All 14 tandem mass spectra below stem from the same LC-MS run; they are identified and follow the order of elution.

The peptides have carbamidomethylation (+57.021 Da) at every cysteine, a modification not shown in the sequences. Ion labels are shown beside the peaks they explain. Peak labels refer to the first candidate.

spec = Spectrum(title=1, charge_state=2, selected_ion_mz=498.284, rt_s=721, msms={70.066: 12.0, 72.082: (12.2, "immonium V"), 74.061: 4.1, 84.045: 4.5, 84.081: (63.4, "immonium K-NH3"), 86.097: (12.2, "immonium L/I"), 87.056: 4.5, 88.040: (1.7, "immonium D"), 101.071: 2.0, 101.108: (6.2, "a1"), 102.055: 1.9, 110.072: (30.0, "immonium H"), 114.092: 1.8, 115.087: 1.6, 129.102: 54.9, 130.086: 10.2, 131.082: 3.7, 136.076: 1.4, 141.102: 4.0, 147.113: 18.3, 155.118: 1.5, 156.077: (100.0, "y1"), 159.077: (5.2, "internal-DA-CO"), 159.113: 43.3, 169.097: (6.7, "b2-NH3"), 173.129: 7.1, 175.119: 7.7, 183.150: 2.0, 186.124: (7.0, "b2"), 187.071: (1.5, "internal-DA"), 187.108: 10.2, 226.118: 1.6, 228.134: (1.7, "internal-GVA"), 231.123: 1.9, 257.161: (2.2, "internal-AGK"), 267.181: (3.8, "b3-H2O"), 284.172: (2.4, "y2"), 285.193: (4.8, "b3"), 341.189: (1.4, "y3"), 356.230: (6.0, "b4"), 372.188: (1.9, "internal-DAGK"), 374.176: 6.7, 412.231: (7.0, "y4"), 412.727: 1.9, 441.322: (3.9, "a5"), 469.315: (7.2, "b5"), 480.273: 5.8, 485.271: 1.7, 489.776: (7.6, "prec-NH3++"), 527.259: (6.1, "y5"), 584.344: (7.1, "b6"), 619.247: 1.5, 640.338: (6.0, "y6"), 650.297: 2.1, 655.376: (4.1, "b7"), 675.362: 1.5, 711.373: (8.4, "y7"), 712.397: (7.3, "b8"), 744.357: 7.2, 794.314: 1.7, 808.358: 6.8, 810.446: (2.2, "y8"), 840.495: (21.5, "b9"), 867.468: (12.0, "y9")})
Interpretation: KGVAIDAGKH
P(correct): 0.99
Could also be: none

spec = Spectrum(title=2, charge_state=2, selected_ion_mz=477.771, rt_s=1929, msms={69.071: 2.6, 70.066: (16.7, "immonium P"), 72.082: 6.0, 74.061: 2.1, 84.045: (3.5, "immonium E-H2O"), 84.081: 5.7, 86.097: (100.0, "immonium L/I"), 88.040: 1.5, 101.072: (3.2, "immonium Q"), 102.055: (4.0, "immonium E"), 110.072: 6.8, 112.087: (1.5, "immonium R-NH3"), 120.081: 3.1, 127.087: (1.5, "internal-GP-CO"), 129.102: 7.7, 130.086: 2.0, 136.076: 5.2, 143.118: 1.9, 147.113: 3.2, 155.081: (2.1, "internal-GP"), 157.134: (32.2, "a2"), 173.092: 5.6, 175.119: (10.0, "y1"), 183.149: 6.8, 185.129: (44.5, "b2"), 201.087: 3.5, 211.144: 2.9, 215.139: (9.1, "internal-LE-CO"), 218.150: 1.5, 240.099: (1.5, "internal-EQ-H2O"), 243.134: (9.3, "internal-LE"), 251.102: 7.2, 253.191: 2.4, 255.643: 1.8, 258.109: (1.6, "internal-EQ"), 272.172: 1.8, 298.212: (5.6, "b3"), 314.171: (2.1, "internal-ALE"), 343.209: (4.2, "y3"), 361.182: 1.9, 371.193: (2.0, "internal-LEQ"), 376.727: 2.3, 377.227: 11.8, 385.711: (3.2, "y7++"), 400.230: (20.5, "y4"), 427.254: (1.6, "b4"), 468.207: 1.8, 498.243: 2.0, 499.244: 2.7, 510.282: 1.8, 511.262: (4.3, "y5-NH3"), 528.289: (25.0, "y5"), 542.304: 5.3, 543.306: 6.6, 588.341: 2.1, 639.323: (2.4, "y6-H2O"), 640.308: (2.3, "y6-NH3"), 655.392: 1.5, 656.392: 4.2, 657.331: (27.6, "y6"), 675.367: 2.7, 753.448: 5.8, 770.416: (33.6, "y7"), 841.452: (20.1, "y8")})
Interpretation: LALEQGPAR
P(correct): 0.99
Could also be: none

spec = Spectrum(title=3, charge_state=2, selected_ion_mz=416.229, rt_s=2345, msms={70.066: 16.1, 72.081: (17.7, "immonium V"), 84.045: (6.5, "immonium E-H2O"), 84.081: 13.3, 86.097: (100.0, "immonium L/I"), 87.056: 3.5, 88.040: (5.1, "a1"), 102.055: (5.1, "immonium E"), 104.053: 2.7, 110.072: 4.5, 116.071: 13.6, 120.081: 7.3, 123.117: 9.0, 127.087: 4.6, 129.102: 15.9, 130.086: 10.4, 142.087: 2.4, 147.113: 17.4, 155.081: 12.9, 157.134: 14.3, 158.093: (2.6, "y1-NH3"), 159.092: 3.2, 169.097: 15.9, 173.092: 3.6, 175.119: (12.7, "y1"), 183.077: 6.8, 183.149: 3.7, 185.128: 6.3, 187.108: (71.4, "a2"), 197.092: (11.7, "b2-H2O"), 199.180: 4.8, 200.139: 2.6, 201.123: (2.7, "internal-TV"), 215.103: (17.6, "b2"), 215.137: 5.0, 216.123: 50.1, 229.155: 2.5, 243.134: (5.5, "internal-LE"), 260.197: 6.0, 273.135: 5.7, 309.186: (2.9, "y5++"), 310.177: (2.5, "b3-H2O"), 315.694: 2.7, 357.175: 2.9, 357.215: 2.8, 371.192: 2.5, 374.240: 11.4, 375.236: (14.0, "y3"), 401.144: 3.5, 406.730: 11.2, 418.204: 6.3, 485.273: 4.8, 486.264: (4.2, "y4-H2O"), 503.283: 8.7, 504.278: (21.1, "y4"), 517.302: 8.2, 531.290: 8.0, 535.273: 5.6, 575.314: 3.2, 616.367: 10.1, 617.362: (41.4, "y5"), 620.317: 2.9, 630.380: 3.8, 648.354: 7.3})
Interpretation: DVLETVR
P(correct): 0.85
Could also be: none

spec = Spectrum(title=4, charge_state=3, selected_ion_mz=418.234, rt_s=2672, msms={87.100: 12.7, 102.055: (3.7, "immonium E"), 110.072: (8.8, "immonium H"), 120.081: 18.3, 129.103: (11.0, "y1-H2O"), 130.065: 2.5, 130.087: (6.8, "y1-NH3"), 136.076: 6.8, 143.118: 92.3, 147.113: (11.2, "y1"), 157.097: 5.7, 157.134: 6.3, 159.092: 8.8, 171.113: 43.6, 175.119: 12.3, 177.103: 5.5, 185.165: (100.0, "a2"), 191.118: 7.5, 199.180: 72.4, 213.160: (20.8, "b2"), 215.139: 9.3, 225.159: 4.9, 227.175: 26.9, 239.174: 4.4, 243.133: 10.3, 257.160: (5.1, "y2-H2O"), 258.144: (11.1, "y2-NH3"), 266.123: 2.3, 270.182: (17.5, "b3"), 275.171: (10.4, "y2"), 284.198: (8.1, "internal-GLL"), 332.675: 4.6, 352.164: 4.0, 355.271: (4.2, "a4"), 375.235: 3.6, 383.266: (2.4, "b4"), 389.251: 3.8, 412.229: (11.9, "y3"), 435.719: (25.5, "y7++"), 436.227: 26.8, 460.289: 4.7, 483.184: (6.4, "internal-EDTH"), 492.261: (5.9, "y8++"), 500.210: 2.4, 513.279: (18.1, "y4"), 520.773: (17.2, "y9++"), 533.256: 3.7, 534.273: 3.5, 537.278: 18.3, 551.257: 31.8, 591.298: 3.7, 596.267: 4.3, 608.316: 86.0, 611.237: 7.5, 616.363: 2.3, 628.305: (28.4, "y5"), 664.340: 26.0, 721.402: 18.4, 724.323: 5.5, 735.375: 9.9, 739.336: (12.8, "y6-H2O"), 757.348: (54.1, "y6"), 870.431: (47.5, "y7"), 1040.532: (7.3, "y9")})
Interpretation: IVGLLEDTHQK
P(correct): 0.99
Could also be: none

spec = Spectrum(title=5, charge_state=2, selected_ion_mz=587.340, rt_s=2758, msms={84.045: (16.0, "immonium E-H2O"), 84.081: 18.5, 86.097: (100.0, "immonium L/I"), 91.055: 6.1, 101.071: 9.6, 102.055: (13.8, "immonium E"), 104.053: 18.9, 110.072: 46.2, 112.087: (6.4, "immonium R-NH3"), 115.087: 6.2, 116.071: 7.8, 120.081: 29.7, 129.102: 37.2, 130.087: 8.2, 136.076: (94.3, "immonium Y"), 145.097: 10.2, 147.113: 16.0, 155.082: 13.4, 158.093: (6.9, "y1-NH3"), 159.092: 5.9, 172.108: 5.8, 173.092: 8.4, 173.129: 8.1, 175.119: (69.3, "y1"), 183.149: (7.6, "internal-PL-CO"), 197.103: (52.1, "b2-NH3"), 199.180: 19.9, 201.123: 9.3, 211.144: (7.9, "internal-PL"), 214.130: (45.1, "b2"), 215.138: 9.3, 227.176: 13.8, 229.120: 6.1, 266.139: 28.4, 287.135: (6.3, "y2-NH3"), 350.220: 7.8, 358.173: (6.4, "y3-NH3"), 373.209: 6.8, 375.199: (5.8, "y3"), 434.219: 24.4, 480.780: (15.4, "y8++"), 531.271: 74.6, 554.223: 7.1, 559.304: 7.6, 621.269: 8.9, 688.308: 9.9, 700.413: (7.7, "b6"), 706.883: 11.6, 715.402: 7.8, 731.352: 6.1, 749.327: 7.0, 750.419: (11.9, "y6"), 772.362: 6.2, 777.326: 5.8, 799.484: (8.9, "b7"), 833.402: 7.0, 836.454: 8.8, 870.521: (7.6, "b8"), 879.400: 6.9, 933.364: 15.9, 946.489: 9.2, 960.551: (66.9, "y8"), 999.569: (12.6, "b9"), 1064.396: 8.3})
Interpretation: GRPLYLVAER
P(correct): 0.99
Could also be: none

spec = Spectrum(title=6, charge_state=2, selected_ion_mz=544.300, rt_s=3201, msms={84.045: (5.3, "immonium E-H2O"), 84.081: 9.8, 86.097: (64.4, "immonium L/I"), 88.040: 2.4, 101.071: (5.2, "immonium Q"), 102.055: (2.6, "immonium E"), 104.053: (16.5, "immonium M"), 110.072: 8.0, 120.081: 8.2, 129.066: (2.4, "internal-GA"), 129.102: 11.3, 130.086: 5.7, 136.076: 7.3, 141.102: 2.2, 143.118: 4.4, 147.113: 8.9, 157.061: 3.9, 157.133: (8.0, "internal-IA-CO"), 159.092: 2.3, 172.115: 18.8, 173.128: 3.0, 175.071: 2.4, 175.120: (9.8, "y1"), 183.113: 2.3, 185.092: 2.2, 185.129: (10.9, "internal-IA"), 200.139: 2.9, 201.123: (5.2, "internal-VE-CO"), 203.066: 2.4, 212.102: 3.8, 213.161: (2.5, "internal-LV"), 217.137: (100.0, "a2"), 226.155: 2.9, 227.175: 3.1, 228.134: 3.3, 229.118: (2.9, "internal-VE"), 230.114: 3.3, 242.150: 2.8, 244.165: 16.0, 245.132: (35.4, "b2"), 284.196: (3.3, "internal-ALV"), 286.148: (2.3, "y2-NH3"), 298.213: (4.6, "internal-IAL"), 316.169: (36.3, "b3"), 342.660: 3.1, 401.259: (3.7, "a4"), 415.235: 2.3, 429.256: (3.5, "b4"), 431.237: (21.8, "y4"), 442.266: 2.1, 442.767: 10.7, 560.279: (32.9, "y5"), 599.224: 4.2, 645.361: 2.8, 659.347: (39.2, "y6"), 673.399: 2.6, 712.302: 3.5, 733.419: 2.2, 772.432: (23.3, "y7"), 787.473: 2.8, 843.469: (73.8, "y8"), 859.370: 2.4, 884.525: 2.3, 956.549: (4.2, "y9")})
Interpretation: MIALVEGAQR
P(correct): 0.99
Could also be: none

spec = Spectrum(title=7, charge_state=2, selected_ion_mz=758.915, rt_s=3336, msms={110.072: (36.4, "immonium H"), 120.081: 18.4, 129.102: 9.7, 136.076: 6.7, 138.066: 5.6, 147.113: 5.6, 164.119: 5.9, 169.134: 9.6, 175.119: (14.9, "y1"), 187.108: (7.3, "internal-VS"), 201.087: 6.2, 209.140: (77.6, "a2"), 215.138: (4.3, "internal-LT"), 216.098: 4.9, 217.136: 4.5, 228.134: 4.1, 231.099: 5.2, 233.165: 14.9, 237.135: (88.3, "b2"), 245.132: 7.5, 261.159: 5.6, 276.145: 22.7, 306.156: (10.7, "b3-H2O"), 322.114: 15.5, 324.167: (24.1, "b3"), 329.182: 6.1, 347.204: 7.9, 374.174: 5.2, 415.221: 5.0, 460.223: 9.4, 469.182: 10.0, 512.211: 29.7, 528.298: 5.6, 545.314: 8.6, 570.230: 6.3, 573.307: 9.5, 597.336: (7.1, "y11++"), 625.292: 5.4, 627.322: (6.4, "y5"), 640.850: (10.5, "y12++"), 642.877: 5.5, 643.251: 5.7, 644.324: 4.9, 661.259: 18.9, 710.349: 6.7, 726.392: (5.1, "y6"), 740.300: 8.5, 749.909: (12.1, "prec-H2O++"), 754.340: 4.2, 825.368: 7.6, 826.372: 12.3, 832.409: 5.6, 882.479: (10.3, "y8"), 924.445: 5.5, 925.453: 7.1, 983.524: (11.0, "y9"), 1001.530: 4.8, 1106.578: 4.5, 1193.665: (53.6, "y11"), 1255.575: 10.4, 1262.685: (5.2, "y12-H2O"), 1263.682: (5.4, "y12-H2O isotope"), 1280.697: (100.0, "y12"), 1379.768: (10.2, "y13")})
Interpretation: HVSPLTGVVSHLDR
P(correct): 0.99
Could also be: none

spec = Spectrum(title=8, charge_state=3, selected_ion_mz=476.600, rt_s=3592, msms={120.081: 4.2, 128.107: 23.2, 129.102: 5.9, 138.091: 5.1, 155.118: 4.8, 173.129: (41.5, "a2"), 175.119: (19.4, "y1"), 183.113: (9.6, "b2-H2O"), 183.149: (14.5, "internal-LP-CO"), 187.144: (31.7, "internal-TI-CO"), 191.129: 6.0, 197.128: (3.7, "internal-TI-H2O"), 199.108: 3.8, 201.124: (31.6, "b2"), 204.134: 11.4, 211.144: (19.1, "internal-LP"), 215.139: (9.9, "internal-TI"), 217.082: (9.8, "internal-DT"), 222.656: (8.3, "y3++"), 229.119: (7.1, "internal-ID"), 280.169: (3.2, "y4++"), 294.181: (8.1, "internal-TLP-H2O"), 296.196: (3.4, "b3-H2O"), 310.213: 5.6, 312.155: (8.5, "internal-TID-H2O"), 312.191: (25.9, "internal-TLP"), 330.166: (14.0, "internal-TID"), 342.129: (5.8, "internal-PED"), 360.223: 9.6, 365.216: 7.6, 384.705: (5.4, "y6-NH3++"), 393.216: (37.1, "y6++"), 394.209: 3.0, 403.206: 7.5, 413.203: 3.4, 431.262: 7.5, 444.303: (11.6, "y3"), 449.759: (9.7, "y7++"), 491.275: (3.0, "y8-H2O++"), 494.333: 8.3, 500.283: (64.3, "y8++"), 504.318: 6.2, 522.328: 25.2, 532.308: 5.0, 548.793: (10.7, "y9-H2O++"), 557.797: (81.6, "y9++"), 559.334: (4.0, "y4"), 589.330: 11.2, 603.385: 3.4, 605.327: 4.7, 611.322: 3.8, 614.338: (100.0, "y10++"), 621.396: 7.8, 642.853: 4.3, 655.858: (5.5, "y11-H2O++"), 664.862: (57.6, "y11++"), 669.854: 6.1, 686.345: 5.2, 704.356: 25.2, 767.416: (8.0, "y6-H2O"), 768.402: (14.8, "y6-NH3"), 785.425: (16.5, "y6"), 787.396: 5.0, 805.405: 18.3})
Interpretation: VTIDTLPEDLRR
P(correct): 0.99
Could also be: none

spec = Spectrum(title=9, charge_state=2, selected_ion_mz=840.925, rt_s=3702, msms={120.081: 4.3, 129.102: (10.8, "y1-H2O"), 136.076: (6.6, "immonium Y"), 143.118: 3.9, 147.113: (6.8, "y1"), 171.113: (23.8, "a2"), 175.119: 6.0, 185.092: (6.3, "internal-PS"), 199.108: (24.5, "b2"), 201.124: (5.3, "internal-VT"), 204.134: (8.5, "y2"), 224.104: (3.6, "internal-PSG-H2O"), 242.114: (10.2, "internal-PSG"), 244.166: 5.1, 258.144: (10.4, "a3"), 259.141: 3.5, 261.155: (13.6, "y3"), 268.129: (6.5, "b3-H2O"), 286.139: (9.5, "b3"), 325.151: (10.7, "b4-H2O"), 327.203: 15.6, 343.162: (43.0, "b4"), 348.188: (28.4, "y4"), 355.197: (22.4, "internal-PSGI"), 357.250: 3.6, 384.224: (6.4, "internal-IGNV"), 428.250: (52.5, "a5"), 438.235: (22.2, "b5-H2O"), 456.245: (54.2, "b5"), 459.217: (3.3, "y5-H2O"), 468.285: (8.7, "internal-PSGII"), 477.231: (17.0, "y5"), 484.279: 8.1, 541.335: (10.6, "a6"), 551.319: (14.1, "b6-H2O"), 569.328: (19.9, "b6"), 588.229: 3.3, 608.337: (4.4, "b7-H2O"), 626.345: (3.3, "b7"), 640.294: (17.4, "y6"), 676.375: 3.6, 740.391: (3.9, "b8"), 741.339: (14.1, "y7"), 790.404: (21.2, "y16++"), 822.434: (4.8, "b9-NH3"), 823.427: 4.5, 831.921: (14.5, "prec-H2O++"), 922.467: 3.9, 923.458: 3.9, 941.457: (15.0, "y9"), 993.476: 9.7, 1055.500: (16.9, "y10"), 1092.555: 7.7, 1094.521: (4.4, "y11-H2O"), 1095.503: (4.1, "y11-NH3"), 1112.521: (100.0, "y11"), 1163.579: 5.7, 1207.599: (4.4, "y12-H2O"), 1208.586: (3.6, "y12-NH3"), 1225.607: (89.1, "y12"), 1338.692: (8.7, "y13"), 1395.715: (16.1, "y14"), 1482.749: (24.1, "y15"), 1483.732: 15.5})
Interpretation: TPSGIIGNVTTYESGGK
P(correct): 0.99
Could also be: none

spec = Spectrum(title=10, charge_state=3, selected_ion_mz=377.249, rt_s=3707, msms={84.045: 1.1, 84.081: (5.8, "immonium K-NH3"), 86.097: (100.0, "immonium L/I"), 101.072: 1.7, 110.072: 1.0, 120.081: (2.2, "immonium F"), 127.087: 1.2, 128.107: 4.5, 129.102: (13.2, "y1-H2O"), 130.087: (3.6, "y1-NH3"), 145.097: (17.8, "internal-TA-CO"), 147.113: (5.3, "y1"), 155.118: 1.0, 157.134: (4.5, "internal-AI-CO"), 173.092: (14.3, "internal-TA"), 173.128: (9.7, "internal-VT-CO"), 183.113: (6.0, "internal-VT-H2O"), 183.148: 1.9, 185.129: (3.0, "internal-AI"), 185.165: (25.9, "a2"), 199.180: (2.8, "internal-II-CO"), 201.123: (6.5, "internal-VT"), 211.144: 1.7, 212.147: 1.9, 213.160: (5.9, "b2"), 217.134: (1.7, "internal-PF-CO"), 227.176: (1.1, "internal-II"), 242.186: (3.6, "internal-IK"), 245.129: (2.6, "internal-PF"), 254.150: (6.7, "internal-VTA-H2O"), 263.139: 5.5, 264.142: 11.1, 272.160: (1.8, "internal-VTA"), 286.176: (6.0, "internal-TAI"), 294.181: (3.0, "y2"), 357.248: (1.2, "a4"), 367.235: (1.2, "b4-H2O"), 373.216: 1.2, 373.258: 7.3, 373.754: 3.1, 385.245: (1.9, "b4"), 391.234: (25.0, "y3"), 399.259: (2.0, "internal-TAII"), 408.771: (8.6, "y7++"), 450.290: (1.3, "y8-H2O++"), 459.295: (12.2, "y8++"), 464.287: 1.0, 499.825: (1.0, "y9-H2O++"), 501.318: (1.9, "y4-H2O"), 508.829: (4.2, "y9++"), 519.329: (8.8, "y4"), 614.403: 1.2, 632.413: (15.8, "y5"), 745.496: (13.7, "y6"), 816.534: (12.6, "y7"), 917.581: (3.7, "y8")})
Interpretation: IVTAIIKPFK
P(correct): 0.99
Could also be: none

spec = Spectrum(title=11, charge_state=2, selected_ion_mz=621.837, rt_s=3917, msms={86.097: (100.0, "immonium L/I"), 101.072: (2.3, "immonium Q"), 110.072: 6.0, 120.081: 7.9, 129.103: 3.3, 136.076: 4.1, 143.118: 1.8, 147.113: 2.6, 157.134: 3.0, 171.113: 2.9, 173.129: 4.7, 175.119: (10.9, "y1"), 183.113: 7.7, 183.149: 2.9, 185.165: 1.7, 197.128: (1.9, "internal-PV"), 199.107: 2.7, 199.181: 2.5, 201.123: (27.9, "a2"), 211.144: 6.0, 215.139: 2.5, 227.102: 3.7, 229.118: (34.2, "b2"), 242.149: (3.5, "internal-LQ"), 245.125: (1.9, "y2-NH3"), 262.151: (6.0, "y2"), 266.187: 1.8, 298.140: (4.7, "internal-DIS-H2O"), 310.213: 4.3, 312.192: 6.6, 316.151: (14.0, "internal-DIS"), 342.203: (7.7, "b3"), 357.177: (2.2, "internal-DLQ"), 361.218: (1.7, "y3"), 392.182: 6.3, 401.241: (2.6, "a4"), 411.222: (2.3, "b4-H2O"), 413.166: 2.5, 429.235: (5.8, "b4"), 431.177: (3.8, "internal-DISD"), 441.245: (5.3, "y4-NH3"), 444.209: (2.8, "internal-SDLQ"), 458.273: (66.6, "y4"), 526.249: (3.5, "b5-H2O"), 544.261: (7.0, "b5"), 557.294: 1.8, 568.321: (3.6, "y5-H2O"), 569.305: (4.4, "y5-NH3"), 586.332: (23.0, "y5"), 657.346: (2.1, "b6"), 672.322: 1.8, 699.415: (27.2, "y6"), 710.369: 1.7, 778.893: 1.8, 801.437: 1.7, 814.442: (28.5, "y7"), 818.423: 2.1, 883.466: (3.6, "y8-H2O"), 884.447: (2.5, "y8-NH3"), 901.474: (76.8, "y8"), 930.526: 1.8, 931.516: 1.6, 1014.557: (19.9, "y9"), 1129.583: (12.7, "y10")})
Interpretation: LDISDLQPVSR
P(correct): 0.99
Could also be: none

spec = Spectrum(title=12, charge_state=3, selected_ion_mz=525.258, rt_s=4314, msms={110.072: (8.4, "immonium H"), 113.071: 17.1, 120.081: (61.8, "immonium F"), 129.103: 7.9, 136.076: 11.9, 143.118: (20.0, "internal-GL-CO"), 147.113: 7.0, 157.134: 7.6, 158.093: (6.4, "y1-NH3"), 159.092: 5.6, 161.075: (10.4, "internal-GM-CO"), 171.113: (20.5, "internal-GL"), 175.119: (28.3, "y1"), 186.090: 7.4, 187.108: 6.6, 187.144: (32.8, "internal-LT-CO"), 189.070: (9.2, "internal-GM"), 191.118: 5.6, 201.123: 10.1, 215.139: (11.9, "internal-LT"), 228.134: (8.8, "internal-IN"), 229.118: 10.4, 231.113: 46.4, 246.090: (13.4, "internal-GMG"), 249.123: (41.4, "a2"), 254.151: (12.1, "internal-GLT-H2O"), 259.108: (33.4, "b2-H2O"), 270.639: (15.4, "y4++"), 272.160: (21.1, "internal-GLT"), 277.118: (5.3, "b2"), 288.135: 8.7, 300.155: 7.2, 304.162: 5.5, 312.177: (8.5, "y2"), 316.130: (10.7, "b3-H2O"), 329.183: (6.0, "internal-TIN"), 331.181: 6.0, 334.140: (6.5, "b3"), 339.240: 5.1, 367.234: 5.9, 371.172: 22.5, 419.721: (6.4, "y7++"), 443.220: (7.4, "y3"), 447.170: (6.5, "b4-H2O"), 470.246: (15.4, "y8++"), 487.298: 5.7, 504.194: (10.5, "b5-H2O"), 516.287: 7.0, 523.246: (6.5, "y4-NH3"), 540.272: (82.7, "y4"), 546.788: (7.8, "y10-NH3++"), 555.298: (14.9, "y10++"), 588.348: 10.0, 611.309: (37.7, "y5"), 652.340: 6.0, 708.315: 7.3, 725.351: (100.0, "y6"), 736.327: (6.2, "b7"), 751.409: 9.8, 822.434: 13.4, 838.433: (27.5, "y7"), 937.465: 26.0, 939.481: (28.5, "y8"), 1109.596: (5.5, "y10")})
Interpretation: EFGMGLTINAPMHR
P(correct): 0.99
Could also be: none

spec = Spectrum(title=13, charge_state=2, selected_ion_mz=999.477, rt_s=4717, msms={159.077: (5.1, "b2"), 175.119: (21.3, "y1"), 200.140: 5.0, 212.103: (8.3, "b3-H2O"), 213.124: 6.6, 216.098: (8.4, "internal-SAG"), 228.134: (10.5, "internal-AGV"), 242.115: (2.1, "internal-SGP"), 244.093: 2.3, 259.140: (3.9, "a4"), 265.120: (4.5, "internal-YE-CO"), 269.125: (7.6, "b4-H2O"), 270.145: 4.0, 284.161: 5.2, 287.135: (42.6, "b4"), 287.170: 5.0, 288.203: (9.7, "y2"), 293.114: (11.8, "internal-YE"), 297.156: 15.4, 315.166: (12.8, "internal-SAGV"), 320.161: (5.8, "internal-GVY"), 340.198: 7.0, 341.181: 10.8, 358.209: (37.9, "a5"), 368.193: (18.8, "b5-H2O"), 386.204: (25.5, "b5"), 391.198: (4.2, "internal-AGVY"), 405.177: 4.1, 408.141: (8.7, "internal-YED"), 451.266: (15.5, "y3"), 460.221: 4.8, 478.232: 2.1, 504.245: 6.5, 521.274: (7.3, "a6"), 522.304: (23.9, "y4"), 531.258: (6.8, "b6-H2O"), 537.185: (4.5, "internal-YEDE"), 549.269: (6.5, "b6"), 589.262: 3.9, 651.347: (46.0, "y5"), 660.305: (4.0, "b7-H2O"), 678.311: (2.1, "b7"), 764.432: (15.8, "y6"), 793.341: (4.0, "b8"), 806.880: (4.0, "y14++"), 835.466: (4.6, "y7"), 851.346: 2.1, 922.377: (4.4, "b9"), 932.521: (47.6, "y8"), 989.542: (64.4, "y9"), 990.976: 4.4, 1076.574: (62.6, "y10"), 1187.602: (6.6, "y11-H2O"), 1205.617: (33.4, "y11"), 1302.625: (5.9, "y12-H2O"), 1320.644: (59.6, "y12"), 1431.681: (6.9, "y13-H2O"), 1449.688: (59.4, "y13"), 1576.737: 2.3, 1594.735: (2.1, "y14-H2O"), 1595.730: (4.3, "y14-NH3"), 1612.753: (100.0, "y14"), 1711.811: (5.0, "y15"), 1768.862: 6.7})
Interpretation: ASAGVYEDESGPAIEAYLR
P(correct): 0.99
Could also be: none

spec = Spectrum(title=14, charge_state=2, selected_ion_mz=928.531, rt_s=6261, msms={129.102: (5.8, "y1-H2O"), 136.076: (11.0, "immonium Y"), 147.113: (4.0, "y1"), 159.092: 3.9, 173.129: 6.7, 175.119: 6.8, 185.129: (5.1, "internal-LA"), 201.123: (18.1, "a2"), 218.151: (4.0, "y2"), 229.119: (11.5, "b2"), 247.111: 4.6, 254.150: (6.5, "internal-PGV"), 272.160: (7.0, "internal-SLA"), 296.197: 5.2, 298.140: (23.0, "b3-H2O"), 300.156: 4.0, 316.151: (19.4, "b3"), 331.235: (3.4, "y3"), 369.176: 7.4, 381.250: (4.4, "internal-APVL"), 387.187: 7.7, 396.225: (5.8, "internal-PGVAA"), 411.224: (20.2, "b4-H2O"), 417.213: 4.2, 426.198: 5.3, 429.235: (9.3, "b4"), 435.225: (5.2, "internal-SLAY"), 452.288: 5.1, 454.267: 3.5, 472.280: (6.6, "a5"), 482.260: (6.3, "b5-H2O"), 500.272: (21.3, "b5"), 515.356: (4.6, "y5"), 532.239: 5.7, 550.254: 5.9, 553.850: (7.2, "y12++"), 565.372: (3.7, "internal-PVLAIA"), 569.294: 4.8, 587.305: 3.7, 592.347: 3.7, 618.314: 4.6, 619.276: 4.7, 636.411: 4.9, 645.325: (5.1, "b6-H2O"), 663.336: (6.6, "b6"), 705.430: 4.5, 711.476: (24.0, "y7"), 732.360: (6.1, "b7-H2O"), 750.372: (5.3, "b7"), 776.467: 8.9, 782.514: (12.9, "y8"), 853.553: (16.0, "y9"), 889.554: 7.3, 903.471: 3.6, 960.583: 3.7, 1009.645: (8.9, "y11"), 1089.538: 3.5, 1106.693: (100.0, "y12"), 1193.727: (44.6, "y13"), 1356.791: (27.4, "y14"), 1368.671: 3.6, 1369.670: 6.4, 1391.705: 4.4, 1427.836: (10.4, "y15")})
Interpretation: DLSLAYSPGVAAPVLAIAK
P(correct): 0.99
Could also be: none

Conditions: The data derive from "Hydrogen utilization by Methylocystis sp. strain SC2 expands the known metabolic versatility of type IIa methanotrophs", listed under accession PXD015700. In terms of species, the sample is from Methylocystis hydrogenophila. The study tests whether the type IIa methanotroph Methylocystis sp. strain SC2 can use hydrogen together with methane to raise biomass and protein yield. Cultures were grown at different CH4/O2 ratios with or without added H2, and their proteomes were compared by label-free proteomics. Digestion: trypsin. The instrument used was Q Exactive.